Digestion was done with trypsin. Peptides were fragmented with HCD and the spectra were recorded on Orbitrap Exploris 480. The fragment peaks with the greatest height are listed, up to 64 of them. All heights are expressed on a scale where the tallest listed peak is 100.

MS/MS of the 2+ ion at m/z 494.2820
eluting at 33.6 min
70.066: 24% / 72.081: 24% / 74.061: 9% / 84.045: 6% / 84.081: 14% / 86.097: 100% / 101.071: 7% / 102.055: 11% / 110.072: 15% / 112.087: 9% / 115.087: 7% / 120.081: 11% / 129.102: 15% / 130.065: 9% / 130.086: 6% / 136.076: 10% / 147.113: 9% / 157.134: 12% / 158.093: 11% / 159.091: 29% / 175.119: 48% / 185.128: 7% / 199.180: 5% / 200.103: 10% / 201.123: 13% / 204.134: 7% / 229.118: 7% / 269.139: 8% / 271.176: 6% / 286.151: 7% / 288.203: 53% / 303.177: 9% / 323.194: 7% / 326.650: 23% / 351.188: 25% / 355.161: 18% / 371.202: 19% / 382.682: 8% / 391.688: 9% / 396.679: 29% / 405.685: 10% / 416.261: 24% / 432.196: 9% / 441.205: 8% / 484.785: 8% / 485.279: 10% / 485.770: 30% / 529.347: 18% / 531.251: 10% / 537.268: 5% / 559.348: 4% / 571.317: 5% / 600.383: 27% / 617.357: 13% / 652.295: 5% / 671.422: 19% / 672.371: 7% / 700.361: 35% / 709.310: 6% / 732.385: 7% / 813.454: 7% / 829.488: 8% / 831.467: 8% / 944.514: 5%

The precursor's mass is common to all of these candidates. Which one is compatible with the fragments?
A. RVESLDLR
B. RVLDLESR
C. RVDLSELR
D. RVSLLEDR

Candidate C: RVDLSELR.

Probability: 99%
Labelled peaks: {"72.081": "immonium V", "84.045": "immonium E-H2O", "86.097": "immonium L/I", "102.055": "immonium E", "112.087": "immonium R-NH3", "158.093": "y1-NH3", "175.119": "y1", "271.176": "y2-NH3", "288.203": "y2", "371.202": "b3", "485.279": "precursor-H2O(2+)", "485.770": "precursor-NH3(2+)", "571.317": "b5", "617.357": "y5", "672.371": "a6", "700.361": "b6", "732.385": "y6", "813.454": "b7", "831.467": "y7"}